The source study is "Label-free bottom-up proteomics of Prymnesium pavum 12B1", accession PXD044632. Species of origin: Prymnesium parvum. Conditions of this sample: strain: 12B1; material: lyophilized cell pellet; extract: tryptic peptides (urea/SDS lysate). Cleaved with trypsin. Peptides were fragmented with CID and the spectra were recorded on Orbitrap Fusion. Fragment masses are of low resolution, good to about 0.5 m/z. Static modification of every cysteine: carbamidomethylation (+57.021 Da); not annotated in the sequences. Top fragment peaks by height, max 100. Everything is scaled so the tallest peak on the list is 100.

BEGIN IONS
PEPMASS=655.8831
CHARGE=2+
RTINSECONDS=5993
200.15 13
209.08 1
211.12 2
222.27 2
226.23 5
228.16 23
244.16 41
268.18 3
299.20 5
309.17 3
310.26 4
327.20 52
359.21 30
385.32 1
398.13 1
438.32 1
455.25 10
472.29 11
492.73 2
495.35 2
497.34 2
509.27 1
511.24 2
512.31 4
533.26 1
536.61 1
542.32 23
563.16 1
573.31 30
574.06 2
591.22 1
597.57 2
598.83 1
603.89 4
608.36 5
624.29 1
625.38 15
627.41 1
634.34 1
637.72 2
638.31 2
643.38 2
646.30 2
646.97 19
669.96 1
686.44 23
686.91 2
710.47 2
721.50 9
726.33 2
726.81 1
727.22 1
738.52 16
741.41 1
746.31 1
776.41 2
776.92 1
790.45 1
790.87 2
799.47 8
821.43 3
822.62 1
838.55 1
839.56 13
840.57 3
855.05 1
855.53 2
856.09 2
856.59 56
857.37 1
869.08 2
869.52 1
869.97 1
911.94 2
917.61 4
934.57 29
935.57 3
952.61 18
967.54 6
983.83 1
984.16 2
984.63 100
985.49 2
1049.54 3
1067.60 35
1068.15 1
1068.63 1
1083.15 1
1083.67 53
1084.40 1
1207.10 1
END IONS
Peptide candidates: {"NLVQGLLTIDPK": "99%"}
Modifications: none | Elemental formula: C59H103N15O18 | Calculated monoisotopic mass: 1309.7606 Da | Mass error: -6.8 ppm | Explained intensity: 88% | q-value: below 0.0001 | From protein: Protein kinase domain-containing protein (AB1Y20_015708, A0AB34K279) | Protein's organism: Prymnesium parvum | Neutral mass: 1309.752 Da | Residues the ladder does not order: N1-L2, P11-K12
Peak annotations: {"y9": 984.63, "y8": 856.59, "y10": 1083.67, "b3": 327.20, "y2": 244.16, "b10": 1067.60, "y3": 359.21, "y5": 573.31, "b9-H2O": 934.57, "y6": 686.44, "y10^2": 542.32, "b2": 228.16, "prec-H2O^2": 646.97, "b9": 952.61, "b7": 738.52, "b6": 625.38, "b8": 839.56, "a2": 200.15, "y4": 472.29, "b4": 455.25, "b7-NH3": 721.50, "y7": 799.47, "y9-NH3": 967.54, "b6-NH3": 608.36, "y2-H2O": 226.23, "a3": 299.20, "b5": 512.31, "b3-NH3": 310.26, "b8-H2O": 821.43, "b3-H2O": 309.17, "b10-H2O": 1049.54, "b8+i": 840.57, "b2-NH3": 211.12, "y9+i": 985.49, "b8-H2O+i": 822.62}